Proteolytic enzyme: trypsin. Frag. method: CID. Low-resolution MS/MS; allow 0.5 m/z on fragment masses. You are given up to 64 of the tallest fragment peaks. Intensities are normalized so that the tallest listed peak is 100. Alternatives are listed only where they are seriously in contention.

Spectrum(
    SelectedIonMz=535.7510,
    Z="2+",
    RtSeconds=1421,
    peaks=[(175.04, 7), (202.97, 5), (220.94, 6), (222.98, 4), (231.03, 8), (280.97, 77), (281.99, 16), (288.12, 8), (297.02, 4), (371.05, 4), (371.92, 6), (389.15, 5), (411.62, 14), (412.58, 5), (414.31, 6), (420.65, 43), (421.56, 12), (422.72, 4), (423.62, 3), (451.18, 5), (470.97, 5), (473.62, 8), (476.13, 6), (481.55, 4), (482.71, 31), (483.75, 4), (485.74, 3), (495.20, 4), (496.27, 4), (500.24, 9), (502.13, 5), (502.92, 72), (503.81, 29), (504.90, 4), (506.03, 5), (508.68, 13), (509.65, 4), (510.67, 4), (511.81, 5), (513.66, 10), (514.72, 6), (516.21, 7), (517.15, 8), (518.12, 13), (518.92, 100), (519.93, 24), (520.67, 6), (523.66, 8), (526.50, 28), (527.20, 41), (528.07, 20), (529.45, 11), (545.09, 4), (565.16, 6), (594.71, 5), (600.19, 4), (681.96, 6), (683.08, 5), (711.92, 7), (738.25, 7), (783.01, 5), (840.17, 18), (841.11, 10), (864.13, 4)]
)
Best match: TEQM[Oxidation]NYLR (prob. 0.75) / [Acetyl]-MGGSYGSTLR (prob. 0.20)
Peak assignments for the first candidate: y1 at 175.04, a2 at 202.97, b2 at 231.03, y2 at 288.12, y6++ at 420.65, y3 at 451.18, b4 at 506.03, p-H2O++ at 526.50, y4 at 565.16, y6 at 840.17, y6 iso1 at 841.11